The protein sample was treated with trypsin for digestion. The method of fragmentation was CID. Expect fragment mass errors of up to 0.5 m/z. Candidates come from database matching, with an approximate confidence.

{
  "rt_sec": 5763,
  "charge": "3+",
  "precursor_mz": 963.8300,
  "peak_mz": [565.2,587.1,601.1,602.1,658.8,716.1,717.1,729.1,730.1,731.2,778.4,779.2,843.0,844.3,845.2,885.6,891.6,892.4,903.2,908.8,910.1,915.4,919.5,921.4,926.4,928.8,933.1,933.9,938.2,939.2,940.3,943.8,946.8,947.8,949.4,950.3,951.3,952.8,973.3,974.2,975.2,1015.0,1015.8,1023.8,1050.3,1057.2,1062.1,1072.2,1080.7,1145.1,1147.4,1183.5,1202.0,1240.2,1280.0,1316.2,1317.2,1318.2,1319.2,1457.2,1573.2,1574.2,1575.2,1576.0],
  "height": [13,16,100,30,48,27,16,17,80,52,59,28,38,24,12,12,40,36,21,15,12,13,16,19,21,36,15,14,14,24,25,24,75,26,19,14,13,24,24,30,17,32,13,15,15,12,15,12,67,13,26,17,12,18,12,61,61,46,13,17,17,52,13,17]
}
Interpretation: NLGTTPFEIPGLFSVPASSMLEPTLDR
Confidence: strong
Modified residues: none; Calculated monoisotopic mass: 2888.4630 Da; Explained intensity: 39%; Residues the ladder does not order: N1-T5, P6-I9, G11-L12, F13-V15, P16-S19, P23-R27
Matched peaks:
601.1: y5
730.1: y6
843.0: y7
974.2: y8
1316.2: y12
658.8: y12^2+
910.1: y17^2+
1202.0: y22^2+
973.3: b9
1240.2: b12
1023.8: b20^2+
1080.7: b21^2+
778.4: b15-H2O^2+
602.1: y5 isotope
975.2: y8 isotope
1317.2: y12 isotope